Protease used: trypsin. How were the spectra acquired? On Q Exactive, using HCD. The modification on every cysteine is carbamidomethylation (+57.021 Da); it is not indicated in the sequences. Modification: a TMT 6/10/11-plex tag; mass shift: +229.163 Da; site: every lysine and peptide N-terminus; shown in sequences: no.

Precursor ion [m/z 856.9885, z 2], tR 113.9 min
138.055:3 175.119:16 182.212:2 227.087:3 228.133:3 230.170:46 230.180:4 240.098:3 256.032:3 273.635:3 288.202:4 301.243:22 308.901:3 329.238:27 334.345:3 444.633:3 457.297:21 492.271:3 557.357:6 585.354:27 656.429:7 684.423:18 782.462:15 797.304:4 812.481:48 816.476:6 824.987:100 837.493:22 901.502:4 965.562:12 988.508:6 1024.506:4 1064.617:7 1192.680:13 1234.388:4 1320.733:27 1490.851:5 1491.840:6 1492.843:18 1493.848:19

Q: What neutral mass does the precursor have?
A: That works out to 1711.962 Da: (m/z − 1.00728) × 2.

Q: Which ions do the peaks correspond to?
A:
  175.119 y1 +R
  288.202 y2 +I
  329.238 b1 +V
  457.297 b2 +Q
  585.354 b3 +Q
  684.423 b4 +V
  812.481 b5 +Q
  837.493 y8-CH4SO
  1064.617 y10-CH4SO
  1192.680 y11-CH4SO
  1320.733 y12-CH4SO
  301.243 a1
  557.357 a3
  656.429 a4
  824.987 precursor-CH4SO++
  230.170 whole tag

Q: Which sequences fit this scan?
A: VQQVQPAM[+15.9949]QAVIR
Chance of being right: 99%
Other candidates: -

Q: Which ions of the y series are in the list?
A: y1 and y2.

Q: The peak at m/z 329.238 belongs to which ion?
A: That's b1 at m/z 329.238, in other words the first residue (V), charge 1+.